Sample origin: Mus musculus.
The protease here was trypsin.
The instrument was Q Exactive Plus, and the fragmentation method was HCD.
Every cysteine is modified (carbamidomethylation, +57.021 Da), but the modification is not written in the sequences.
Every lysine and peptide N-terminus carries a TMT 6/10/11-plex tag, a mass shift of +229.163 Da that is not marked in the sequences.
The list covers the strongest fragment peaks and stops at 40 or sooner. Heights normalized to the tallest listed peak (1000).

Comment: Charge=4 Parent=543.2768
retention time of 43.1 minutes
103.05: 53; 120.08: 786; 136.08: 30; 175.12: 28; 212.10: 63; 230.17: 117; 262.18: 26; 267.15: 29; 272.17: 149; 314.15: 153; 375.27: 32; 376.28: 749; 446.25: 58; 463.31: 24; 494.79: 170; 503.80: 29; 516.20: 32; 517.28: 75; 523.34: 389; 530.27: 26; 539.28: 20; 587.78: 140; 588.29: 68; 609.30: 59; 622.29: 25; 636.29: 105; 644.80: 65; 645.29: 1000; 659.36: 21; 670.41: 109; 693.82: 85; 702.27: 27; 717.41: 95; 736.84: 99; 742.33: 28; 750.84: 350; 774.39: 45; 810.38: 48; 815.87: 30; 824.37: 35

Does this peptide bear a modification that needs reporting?
Modifications to report: none.

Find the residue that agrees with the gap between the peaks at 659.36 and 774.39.
The residue mass of aspartate (D) is 115.03, which matches the gap of 115.03.

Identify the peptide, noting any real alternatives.
SEAAADREDDPNFFK
Conf.: near certain
Next best: none in contention

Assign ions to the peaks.
| m/z | ion |
|---|---|
| 376.28 | y1 |
| 523.34 | y2 |
| 262.18 | y2++ |
| 670.41 | y3 |
| 446.25 | b2 |
| 517.28 | b3 |
| 659.36 | b5 |
| 774.39 | b6 |
| 530.27 | b8++ |
| 587.78 | b9++ |
| 645.29 | b10++ |
| 693.82 | b11++ |
| 750.84 | b12++ |
| 824.37 | b13++ |
| 636.29 | b10-H2O++ |
| 742.33 | b12-NH3++ |
| 815.87 | b13-NH3++ |
| 212.10 | internal PN |
| 516.20 | internal DRED |
| 120.08 | F immonium |
| 230.17 | tag ion |

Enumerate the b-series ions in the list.
b2, b3, b5, b6, b8, b9, b10, b11, b12 and b13.

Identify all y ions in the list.
y1, y2 and y3.

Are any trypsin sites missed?
Missed cleavages: 1; C-terminal to R7.